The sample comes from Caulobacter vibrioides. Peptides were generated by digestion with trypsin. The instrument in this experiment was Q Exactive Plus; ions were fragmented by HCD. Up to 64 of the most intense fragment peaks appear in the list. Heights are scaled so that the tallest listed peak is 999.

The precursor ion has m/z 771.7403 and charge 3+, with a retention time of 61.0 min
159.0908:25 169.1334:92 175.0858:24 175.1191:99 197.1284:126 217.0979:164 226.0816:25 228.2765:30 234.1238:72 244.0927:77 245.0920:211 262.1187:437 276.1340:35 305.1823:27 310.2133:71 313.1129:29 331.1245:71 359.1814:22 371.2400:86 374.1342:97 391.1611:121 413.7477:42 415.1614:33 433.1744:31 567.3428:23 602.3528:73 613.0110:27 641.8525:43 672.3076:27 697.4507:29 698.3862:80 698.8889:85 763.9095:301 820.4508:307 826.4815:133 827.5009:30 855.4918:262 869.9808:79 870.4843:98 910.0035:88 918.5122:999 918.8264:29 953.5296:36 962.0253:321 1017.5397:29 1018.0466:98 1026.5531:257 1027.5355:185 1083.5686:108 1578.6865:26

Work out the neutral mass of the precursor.
The m/z less the proton mass (1.00728), all multiplied by 3, is 2312.199 Da.

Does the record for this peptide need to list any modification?
Modifications to report: none.

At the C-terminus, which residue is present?
R (arginine).

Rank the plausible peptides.
FNESPVIMLNNIDELGRPVR - 99%

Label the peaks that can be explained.
int PV-CO (169.1334), y1 (175.1191), int PV (197.1284), int NE-H2O (226.0816), a2 (234.1238), int NE (244.0927), b2-NH3 (245.0920), b2 (262.1187), int PVI (310.2133), int NES-H2O (313.1129), int NES (331.1245), y3 (371.2400), b3-NH3 (374.1342), b3 (391.1611), y7 2+ (413.7477), y11 2+ (641.8525), y6 (697.4507), y12 2+ (698.3862), y12 2+ isotope (698.8889), y13 2+ (763.9095), y14 2+ (820.4508), y7 (826.4815), y15 2+ (869.9808), y15 2+ isotope (870.4843), y16-NH3 2+ (910.0035), y16 2+ (918.5122), y17 2+ (962.0253), y18-H2O 2+ (1017.5397), y18 2+ (1026.5531), y19 2+ (1083.5686)

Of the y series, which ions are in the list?
y1, y3, y6, y7, y11, y12, y13, y14, y15, y16, y17, y18 and y19.

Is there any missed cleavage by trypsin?
None.

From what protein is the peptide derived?
TldD/PmbA family protein (CCNA_02915, A0A0H3CB00), residues 396 to 415.

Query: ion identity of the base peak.
The peak at m/z 918.5122 comes from y16 2+, that is, the last 16 residues (PVIMLNNIDELGRPVR), charge 2+.